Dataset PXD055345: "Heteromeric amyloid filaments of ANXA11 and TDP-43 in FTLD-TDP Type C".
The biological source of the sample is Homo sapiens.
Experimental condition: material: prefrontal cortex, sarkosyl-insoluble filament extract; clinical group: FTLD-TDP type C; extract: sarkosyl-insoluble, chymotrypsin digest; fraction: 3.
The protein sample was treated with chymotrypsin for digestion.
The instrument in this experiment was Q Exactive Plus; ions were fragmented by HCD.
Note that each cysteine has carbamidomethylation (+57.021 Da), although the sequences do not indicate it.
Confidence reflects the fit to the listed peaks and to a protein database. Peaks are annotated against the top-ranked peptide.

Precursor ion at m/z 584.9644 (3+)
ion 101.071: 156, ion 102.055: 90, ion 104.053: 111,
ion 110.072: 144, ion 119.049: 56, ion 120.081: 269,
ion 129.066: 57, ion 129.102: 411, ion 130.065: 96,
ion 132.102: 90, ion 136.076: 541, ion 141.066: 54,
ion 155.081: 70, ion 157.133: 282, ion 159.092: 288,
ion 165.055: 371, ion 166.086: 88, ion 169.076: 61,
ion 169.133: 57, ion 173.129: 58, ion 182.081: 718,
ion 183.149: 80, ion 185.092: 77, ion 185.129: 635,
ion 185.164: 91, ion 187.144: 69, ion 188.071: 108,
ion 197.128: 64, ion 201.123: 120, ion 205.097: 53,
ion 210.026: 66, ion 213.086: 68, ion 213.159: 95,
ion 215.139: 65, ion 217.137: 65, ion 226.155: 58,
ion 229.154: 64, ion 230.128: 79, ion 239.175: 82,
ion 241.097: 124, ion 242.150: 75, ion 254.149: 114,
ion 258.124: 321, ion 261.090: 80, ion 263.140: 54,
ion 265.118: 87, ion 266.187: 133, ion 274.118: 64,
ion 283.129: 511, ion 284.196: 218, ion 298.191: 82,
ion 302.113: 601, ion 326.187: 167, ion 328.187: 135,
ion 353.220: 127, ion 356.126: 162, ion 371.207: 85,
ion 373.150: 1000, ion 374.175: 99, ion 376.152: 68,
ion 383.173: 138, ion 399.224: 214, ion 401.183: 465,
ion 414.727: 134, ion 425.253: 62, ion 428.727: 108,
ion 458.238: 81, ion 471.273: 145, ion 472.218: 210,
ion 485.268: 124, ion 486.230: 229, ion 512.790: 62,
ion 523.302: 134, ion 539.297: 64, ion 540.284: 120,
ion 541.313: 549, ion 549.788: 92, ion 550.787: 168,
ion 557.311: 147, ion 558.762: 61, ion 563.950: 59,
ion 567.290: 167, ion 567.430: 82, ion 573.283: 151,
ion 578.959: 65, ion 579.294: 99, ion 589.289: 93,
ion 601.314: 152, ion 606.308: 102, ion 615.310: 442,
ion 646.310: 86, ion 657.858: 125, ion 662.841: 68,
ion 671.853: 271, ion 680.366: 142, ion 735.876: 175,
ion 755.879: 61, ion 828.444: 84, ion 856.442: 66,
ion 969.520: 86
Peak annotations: 101.071 imm Q | 102.055 imm E | 104.053 imm M | 136.076 imm Y | 182.081 y1 | 265.118 y2-18 | 283.129 y2 | 374.175 internal LME | 428.727 b8(2+) | 485.268 b9(2+) | 550.787 b10(2+) | 578.959 p-18(3+) | 579.294 p-17(3+) | 589.289 b5 | 606.308 b11-18(2+) | 615.310 b11(2+) | 646.310 b6 | 662.841 b12-18(2+) | 671.853 b12(2+) | 735.876 b13(2+) | 856.442 b8 | 969.520 b9
Putative peptide: CRSGKGPILMELQTY (confidence 99%)
Formula: C75H125N21O23S2
Theoretical neutral mass: 1751.8699 Da
Precursor mass error: +0.9 ppm
Bond coverage: 9 of 14
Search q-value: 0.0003